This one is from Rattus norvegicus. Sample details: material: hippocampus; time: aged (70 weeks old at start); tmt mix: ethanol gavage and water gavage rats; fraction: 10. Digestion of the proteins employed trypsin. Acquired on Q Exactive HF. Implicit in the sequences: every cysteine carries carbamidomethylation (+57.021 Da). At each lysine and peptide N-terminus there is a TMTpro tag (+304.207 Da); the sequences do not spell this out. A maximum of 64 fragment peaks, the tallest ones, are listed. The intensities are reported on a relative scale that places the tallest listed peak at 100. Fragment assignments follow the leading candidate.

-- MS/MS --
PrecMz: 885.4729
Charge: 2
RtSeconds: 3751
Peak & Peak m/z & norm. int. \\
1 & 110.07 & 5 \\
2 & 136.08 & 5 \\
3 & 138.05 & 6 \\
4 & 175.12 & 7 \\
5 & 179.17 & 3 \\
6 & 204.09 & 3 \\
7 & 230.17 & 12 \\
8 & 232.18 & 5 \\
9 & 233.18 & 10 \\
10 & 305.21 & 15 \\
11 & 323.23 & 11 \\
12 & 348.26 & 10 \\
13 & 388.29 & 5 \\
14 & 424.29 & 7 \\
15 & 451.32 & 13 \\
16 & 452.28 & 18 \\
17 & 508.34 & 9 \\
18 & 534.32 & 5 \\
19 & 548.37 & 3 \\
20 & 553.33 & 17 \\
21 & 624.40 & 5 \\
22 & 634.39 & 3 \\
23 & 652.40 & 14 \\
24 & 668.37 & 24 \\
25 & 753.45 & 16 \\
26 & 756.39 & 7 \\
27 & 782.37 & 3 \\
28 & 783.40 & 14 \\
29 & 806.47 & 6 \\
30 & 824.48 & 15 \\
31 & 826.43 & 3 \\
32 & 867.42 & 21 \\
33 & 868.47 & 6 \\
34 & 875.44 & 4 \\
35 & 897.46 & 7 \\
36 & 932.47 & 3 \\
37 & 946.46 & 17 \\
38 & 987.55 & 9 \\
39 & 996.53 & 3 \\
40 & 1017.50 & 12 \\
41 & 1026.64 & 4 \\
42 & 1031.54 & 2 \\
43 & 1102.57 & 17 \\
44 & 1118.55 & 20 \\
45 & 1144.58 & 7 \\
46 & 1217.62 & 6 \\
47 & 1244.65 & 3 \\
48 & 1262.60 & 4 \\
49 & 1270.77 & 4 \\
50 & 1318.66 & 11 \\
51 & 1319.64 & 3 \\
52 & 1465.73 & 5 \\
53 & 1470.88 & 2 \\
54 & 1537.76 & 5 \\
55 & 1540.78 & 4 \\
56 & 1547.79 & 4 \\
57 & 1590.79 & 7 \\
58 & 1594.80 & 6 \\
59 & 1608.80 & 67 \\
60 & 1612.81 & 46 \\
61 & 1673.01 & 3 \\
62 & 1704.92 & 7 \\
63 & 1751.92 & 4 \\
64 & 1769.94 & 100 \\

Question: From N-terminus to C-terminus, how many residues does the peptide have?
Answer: The peptide is 10 residues long.

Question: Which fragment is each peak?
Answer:
m/z 136.08: imm(Y)
m/z 305.21: whole tag
m/z 424.29: a1
m/z 451.32: y1
m/z 452.28: b1
m/z 508.34: y2
m/z 553.33: b2
m/z 624.40: a3
m/z 634.39: b3-H2O
m/z 652.40: b3
m/z 668.37: y3
m/z 753.45: b4
m/z 783.40: y4
m/z 806.47: b5-H2O
m/z 824.48: b5
m/z 946.46: y5
m/z 987.55: b6
m/z 1017.50: y6
m/z 1102.57: b7
m/z 1118.55: y7
m/z 1217.62: y8
m/z 1262.60: b8
m/z 1318.66: y9
m/z 1769.94: precursor

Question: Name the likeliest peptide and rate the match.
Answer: FTVTAYDCGK, 99%

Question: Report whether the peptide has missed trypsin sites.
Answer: None present.